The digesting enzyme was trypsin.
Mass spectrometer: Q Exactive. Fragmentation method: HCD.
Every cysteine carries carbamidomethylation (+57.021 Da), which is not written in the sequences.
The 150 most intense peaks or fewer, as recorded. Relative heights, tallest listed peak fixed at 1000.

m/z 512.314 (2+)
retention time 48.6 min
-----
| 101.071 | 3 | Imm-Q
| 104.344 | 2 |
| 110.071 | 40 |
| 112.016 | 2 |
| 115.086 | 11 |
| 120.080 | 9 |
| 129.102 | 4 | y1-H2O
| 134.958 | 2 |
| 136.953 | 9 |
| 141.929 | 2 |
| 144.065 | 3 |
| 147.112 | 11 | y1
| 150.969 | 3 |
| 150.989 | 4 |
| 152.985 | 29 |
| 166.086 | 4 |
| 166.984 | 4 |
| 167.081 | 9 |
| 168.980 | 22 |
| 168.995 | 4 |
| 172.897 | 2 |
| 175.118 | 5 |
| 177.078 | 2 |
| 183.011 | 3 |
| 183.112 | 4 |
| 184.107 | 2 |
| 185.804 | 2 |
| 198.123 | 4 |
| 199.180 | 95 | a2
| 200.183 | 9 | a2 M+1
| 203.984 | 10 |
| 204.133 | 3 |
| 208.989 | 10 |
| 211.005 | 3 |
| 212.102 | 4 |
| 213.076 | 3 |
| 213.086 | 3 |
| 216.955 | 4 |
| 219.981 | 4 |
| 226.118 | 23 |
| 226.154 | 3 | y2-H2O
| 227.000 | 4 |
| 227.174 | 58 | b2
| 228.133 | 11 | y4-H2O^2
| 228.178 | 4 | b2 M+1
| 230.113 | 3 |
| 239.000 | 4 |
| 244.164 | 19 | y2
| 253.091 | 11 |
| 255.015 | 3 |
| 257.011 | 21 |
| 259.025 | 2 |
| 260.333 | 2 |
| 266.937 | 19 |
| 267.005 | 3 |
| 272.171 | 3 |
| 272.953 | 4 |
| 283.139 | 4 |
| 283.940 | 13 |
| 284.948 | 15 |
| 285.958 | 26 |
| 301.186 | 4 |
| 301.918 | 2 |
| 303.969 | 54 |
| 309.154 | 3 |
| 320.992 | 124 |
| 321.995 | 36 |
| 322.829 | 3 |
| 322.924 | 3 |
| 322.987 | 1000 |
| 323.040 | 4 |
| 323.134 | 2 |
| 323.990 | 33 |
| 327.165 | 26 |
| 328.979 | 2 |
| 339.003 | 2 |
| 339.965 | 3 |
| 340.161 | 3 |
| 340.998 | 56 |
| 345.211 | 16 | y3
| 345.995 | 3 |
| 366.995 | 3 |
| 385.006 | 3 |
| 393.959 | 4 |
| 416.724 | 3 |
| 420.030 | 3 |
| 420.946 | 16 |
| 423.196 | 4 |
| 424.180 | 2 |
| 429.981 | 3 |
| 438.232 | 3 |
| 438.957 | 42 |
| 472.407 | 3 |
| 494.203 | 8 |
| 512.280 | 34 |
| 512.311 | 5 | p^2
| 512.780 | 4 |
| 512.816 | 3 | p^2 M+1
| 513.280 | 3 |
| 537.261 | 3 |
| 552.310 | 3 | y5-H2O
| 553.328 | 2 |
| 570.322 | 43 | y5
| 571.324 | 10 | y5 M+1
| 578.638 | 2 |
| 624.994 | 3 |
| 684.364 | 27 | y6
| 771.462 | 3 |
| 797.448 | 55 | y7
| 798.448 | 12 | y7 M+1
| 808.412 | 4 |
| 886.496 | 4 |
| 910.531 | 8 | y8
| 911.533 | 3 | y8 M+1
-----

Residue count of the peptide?
It has 9 residues.

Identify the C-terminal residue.
K = lysine.

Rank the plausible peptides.
ILINPQTPK
Probability correct: 99%

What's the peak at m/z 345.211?
Assignment for m/z 345.211: y3, i.e. the last 3 residues (TPK), charge 1+.

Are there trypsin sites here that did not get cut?
No, none.